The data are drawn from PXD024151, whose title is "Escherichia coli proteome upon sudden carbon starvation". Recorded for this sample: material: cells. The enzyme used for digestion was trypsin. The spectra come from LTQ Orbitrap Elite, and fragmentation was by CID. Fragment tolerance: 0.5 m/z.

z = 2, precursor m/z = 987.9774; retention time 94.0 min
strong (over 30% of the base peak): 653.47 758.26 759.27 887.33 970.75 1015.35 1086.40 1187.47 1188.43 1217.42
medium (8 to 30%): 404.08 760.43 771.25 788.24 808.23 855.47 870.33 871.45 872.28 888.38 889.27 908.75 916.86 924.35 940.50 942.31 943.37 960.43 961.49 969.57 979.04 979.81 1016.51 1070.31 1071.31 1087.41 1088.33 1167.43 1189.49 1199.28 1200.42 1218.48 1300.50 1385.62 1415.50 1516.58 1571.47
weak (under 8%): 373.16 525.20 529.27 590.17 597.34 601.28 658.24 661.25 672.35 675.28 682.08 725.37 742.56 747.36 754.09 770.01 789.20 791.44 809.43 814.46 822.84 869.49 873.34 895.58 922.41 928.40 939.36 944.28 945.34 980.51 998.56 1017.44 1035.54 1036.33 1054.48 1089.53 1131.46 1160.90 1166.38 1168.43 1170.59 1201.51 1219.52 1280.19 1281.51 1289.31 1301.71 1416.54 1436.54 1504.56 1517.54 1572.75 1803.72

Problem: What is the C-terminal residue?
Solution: That is arginine (R).

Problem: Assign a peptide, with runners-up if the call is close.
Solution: {"VNNMTDLTAQEPAWQTR": "confident, 99%"}

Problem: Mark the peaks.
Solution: 758.26 y6, 759.27 y6 iso1, 887.33 y7, 1217.42 b11, 1086.40 y9, 1187.47 y10, 1188.43 y10 iso1, 1015.35 y8, 1087.41 y9 iso1, 771.25 b7-NH3, 1218.48 b11 iso1, 979.81 p-NH3^2+, 888.38 y7 iso1, 979.04 p-H2O^2+, 1300.50 y11, 1016.51 y8 iso1, 872.28 b8-NH3, 1071.31 b10-NH3, 404.08 y3, 1516.58 y13, 788.24 b7, 870.33 y7-NH3, 1571.47 b14, 960.43 b9, 1385.62 b13, 1070.31 b10-H2O, 943.37 b9-NH3, 942.31 b9-H2O, 1415.50 y12, 1416.54 y12 iso1, 1517.54 y13 iso1, 873.34 b8-NH3 iso1, 590.17 y4, 944.28 b9-NH3 iso1, 658.24 b6-NH3, 789.20 b7 iso1, 675.28 b6, 661.25 y5

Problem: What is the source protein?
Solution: NADH-quinone oxidoreductase subunit C/D (nuoC, Q8XCW9), residues 2 to 18.

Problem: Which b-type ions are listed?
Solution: b6, b7, b9, b11, b13 and b14.

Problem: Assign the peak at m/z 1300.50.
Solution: The ion observed at m/z 1300.50 is y11. It represents the last 11 residues (LTAQEPAWQTR), charge 1+.

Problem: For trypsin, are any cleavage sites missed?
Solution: None.